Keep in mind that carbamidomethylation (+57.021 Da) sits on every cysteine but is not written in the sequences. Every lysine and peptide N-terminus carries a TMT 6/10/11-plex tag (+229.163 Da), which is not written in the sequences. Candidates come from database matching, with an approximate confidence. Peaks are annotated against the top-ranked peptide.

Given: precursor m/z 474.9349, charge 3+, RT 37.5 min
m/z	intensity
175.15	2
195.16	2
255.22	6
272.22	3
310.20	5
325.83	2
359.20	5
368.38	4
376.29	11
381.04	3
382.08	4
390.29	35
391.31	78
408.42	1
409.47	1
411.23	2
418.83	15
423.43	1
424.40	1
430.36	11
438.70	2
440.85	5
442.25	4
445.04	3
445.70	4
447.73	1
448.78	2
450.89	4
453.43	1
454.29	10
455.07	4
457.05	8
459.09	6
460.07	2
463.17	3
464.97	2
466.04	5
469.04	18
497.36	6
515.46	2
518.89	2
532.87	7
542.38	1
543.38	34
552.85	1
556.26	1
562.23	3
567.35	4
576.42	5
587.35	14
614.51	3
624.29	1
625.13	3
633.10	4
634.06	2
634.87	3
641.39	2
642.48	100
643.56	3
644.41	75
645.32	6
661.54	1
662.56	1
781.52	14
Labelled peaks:
272.22,y2
359.20,y3
390.29,b5^2+
391.31,y7^2+
418.83,b6^2+
430.36,b2
440.85,y8^2+
454.29,y4-H2O
469.04,p-H2O^3+
497.36,y9^2+
532.87,b8^2+
543.38,b3
576.42,b9^2+
587.35,y5
614.51,a4
625.13,b10^2+
642.48,b4
643.56,b4 isotope
644.41,y6
645.32,y6 isotope
781.52,y7
Shortlist:
1) AEIVHGDLSPR | 0.99
Mods: only the fixed ones
Chemical formula: C59[13C]4H104N17[15N]O19
Precursor mass error: -0.1 ppm
Matched intensity: 79%
Cleavages seen: 8 of 10
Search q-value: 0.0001
Protein match: Mitotic checkpoint serine/threonine-protein kinase BUB1 beta (BUB1B, O60566)
Residues: 876-886
Protein's organism: Homo sapiens

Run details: The origin of the sample is Homo sapiens. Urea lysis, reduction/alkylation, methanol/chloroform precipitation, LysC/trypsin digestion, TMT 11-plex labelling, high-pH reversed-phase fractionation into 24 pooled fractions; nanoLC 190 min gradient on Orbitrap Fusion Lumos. Sample details: run type: fraction series; strain: Jurkat; material: cells; health: T-cell acute lymphoblastic leukemia cell line; time: 4 hours; tmt channels: vehicle (DMSO) x3, ALV1 1 µM, ALV2 1 µM; fraction: 21. The digestion used trypsin. Instrument: Orbitrap Fusion Lumos (fragmentation by CID). The fragment scans are low resolution (about ±0.5 m/z).